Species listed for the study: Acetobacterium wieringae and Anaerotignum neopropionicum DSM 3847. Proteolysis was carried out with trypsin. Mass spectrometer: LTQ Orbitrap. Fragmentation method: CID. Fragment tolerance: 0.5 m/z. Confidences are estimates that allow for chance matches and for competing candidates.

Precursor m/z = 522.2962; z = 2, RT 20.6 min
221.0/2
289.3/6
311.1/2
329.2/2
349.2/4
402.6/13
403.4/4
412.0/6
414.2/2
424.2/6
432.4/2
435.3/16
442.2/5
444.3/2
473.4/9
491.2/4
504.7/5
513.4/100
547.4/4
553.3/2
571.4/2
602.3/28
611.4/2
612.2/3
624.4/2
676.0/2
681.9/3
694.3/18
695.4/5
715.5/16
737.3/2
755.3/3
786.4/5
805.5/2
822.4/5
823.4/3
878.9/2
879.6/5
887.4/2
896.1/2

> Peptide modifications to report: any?
No, none.

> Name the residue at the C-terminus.
The residue is arginine (R).

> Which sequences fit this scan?
VGTAIEAINR
Posterior probability: 99%

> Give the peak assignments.
289.3 = y2 | 402.6 = y3 | 473.4 = y4 | 602.3 = y5 | 715.5 = y6 | 786.4 = y7 | 329.2 = b4 | 442.2 = b5 | 571.4 = b6 | 755.3 = b8 | 435.3 = y8-H2O++ | 311.1 = b4-H2O | 424.2 = b5-H2O | 553.3 = b6-H2O | 624.4 = b7-H2O | 513.4 = prec-H2O++

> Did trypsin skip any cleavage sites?
It has none.

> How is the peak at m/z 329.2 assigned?
m/z 329.2: b4, the first 4 residues (VGTA), charge 1+.

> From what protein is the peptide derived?
V-type ATP synthase subunit I (CLNEO_23330, A0A136WDI5, Anaerotignum neopropionicum), residues 75 to 84.